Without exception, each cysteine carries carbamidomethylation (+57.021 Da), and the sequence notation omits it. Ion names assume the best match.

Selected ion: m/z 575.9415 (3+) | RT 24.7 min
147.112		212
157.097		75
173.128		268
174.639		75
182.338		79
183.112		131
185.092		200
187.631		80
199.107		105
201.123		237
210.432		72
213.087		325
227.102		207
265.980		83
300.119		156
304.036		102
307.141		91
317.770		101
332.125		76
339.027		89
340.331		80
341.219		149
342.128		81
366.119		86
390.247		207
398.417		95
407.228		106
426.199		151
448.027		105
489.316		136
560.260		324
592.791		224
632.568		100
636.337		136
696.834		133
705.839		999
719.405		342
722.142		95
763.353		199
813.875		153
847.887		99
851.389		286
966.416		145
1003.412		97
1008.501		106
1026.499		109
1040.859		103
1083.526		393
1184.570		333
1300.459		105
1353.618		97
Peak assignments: [(147.112, "y1"), (173.128, "a2"), (183.112, "b2-18"), (185.092, "int DP-28"), (199.107, "int PE-28"), (201.123, "b2"), (213.087, "int DP"), (227.102, "int PE"), (342.128, "int DPE"), (390.247, "y3"), (489.316, "y4"), (592.791, "y10(2+)"), (696.834, "y12-18(2+)"), (705.839, "y12(2+)"), (719.405, "y6"), (763.353, "y13(2+)"), (813.875, "y14(2+)"), (1008.501, "y8-18"), (1026.499, "y8"), (1083.526, "y9"), (1184.570, "y10")]
Best hit: VTDPETGCFTEVSRK (confidence 0.99)
Mods: only the fixed ones | Matched intensity: 60% | Source protein: Two component regulator three Y domain protein (Fjoh_0602, A5FMD2) | Residues: 992-1006 | Stretches of unproven order: P4-E5, C8-F9, T10-E11, S13-R14

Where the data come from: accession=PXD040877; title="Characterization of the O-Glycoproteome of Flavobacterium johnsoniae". Species of origin: Flavobacterium johnsoniae UW101. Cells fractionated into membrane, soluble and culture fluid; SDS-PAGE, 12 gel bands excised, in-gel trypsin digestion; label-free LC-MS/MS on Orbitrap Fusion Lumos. Experimental condition: strain: UW101; extract: SDS-PAGE gel bands, trypsin digest. The enzyme used for digestion was trypsin. Instrument used: Orbitrap Fusion Lumos.